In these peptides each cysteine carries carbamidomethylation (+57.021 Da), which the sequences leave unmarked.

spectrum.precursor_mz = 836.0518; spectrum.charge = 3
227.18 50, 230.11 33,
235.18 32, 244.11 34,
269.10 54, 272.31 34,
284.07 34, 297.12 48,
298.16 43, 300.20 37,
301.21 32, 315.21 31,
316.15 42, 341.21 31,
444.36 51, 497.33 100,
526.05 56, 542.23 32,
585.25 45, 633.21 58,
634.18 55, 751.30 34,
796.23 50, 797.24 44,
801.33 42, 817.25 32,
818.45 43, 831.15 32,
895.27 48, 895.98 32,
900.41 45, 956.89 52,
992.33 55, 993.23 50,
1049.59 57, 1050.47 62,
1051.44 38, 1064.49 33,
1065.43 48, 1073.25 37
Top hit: IWNEWADENGELGPVYGSQWR
Probability correct: 90%
Modified residues: none | Elemental formula: C114H156N30O35 | Monoisotopic mass: 2505.1349 Da | Precursor error: -0.5 ppm | Intensity explained: 19% | Measured neutral mass: 2505.134 Da | Order not shown by the fragments: I1-W2, N3-L12, G17-Q19, W20-R21
Ions assigned: 633.21 y5 | 796.23 y6 +Y | 895.27 y7 +V | 992.33 y8 +P | 1049.59 y9 +G | 300.20 b2 +IW | 1073.25 b19++

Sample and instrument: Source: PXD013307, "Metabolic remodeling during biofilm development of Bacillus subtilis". Sample species: Bacillus subtilis subsp. subtilis NCIB 3610 = ATCC 6051 = DSM 10. Conditions of this sample: strain: NCIB 3610; material: pellicle biofilm cells; time: 32 h. Enzyme used for proteolysis: trypsin. Fragmentation mode: HCD. Fragment masses are of low resolution, good to about 0.5 m/z.